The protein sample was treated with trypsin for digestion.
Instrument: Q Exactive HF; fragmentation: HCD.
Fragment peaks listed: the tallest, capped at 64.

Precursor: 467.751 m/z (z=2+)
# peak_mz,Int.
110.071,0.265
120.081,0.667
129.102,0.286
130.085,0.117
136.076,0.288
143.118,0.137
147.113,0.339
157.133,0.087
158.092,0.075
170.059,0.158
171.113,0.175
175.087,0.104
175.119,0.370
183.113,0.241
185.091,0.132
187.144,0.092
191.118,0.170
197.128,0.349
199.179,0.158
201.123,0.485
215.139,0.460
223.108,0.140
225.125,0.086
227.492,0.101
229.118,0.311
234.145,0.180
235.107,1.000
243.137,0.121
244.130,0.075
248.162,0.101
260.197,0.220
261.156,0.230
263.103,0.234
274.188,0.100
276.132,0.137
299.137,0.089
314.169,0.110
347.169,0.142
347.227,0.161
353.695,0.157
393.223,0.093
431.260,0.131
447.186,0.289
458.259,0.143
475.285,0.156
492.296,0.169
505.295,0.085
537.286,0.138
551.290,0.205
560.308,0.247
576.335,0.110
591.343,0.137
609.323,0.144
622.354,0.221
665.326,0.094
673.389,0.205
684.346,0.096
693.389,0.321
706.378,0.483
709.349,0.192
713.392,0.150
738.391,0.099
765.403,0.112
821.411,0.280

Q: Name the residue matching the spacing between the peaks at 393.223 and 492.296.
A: gap=99.073; residue=valine (V); residue mass=99.068

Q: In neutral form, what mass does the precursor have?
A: Neutral mass = 2 × (m/z − 1.00728) = 933.487 Da.

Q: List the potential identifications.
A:
1. LDDVVAFR	95%

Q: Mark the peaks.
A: 175.12 y(1) +R, 393.22 y(3) +AF, 492.30 y(4) +V, 706.38 y(6) +DV, 353.70 y(6)++, 821.41 y(7) +D, 229.12 b(2) +LD, 158.09 y(1)-NH3, 201.12 a(2), 314.17 int. DVV, 120.08 immonium F

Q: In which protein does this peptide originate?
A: Galactose-3-O-sulfotransferase 2 (GAL3ST2, F1MX20), residues 247 to 254.

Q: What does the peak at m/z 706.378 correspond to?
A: The signal at m/z 706.378 corresponds to y(6), namely the last 6 residues (DVVAFR), charge 1+.